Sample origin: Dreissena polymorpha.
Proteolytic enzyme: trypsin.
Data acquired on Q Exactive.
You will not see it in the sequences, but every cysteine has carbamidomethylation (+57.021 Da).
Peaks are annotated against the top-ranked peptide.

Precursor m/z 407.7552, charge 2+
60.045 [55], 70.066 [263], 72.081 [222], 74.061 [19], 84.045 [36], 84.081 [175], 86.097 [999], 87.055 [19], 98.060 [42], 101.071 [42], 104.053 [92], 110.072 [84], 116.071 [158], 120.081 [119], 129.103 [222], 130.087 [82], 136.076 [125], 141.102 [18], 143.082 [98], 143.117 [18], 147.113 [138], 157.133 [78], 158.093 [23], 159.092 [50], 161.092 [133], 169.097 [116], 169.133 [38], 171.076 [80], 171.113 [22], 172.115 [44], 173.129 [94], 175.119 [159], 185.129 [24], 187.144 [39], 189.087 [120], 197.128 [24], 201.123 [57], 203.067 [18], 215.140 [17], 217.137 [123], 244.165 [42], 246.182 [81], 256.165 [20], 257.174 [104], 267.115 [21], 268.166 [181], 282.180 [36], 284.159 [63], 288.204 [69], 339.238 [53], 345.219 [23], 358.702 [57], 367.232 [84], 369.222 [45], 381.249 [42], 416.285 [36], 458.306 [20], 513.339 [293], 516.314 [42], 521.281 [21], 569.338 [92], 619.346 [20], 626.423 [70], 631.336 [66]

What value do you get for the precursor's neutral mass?
813.496 Da, i.e. (m/z − 1.00728) × 2.

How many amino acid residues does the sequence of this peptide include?
8 residues long.

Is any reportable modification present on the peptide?
No, nothing to report.

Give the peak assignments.
- 86.10: imm. L/I
- 513.34: y5+
- 70.07: imm. P
- 129.10: y1-H2O+
- 72.08: imm. V
- 268.17: internal-PAV
- 84.08: imm. K-NH3
- 147.11: y1+
- 161.09: a2+
- 189.09: b2+
- 169.10: internal-PA
- 257.17: y5++
- 367.23: internal-PAVV
- 130.09: y1-NH3+
- 246.18: y2+
- 171.08: b2-H2O+
- 626.42: y6+
- 284.16: b3-H2O+
- 60.05: a1+
- 381.25: internal-LPAV
- 187.14: internal-TL-CO
- 416.29: y4+
- 282.18: internal-LPA
- 197.13: internal-TL-H2O
- 171.11: internal-AV
- 74.06: imm. T
- 141.10: internal-PA-CO
- 143.12: internal-AV-CO
- 215.14: internal-TL

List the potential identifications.
STLPAVVK
Match confidence: very likely, 95%
Next best: none close

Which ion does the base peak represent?
Peak m/z 86.097 -> imm. L/I: the immonium ion of leucine or isoleucine.